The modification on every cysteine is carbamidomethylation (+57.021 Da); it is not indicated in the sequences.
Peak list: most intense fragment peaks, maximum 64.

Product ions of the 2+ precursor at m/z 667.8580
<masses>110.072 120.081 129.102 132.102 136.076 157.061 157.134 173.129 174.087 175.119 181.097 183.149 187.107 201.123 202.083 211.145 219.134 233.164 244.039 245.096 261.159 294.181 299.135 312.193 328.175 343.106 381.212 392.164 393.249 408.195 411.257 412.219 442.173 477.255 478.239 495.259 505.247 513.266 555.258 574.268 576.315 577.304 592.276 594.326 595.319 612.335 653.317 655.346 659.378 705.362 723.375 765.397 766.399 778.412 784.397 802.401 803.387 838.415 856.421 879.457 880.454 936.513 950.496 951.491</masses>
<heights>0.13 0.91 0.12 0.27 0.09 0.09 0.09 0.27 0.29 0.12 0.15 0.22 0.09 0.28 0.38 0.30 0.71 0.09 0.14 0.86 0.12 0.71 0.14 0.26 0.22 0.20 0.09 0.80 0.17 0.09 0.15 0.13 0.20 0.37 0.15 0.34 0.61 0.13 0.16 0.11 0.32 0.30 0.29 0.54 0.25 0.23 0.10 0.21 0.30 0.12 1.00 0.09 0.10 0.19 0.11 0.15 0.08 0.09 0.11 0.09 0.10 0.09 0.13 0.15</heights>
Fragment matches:
ion	m/z
y1	132.10
y2	219.13
y6	723.38
b2	202.08
b3	299.14
b4	412.22
b5	513.27
b6	612.34
b8	856.42
y2-H2O	201.12
y6-CH4SO	659.38
y6-H2O	705.36
b5-H2O	495.26
b6-H2O	594.33
b8-H2O	838.42
a2	174.09
int. PLT-H2O	294.18
int. PLT	312.19
int. PM(ox)F	392.16
int. M(ox)FL	408.20
int. PLTV	411.26
int. PM(ox)FL	505.25
int. PM(ox)FLS	592.28
int. PLTVPM(ox)	655.35
immonium F	120.08
Plausible peptides:
1. NSPLTVPM(ox)FLSL (prob. 98%)
Mods: oxidation on M8
Bonds covered: 8 of 11
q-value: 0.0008
Taxon: Homo sapiens
Precursor neutral mass: 1333.701 Da
Order not shown by the fragments: N1-S2, P7-M8, F9-L10

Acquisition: The sample comes from Homo sapiens. Experimental condition: material: cells; extract: anti-Flag immunoprecipitation. Digestion enzyme: trypsin. The spectra come from Q Exactive HF, and fragmentation was by HCD.